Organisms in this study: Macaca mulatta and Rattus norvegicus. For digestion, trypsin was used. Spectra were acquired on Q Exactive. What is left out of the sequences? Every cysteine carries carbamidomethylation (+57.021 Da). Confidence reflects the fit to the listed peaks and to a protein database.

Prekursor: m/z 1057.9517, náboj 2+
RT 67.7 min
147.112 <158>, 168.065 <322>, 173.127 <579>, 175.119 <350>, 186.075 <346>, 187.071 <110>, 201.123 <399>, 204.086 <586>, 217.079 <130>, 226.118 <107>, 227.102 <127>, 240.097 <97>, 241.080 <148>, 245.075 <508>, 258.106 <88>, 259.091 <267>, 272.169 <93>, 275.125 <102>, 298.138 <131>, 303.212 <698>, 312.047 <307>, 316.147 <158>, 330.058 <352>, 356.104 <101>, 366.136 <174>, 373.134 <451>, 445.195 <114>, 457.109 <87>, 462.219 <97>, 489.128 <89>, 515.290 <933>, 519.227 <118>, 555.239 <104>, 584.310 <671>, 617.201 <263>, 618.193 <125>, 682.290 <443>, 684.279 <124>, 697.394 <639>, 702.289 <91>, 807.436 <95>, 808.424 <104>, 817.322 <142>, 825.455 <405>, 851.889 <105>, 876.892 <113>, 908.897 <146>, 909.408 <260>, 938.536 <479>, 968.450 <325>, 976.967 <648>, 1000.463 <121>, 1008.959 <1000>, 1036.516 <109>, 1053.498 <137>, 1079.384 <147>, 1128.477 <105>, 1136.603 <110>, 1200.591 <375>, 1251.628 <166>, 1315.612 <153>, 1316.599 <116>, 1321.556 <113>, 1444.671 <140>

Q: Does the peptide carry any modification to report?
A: Yes, the peptide has oxidation on M8 and phosphorylation on S13.

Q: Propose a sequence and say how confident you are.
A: TVDEQEDM[+15.9949]DLQIS[+79.9663]PDRK, probability 99%

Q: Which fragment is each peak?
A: [(147.112, "y1"), (173.127, "a2"), (201.123, "b2"), (217.079, "internal DE-CO"), (240.097, "internal EQ-H2O"), (245.075, "internal DE"), (258.106, "internal EQ"), (298.138, "b3-H2O"), (303.212, "y2"), (316.147, "b3"), (373.134, "internal DEQ"), (445.195, "b4"), (515.290, "y4"), (555.239, "b5-H2O"), (584.310, "y5-H3PO4"), (682.290, "y5"), (684.279, "b6-H2O"), (697.394, "y6-H3PO4"), (702.289, "b6"), (817.322, "b7"), (825.455, "y7-H3PO4"), (908.897, "y15-H3PO4++"), (938.536, "y8-H3PO4"), (1008.959, "precursor-H3PO4++"), (1036.516, "y8"), (1079.384, "b9"), (1200.591, "y10-H3PO4"), (1315.612, "y11-H3PO4"), (1444.671, "y12-H3PO4")]

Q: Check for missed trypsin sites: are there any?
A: No cut occurred after R16, so the count is 1.

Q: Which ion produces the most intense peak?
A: The peak at m/z 1008.959 is assigned to precursor-H3PO4++, which represents the whole peptide after loss of phosphoric acid.

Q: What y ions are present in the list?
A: y1, y2, y4, y5 and y8.